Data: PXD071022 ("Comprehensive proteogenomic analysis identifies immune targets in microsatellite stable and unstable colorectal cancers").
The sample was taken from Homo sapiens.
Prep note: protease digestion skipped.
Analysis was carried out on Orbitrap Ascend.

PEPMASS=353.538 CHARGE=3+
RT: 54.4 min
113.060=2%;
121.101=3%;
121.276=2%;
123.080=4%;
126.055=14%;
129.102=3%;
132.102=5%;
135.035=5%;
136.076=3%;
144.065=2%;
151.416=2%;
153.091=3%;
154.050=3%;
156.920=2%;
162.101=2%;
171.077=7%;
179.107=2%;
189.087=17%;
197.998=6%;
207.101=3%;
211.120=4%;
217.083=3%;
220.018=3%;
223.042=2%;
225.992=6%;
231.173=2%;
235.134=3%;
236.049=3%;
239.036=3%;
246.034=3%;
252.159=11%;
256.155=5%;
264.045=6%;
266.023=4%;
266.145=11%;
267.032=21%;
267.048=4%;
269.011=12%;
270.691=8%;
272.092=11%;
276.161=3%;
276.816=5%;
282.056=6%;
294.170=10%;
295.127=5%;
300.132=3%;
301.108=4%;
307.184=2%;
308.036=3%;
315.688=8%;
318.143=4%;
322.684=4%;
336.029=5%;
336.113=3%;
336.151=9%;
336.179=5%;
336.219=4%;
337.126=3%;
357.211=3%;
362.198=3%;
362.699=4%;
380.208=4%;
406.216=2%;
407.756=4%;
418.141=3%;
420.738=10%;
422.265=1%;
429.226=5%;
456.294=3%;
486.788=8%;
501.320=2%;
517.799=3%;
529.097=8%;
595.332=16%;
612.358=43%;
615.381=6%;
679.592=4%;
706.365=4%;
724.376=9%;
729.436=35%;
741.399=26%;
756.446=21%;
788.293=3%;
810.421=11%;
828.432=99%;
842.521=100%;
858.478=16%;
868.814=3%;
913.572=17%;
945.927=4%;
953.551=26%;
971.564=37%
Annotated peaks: 132.102 is y1 | 231.173 is y2 | 615.381 is y5 | 842.521 is y7 | 971.564 is y8 | 217.083 is b2 | 828.432 is b7 | 953.551 is y8-H2O | 810.421 is b7-H2O | 189.087 is a2
Candidate: SEARLRDVL, probability 98%
Mods: none
Matched intensity: 36%
Precursor neutral mass: 1057.592 Da
Order not fixed by the main ion series: A3-R4, L5-D7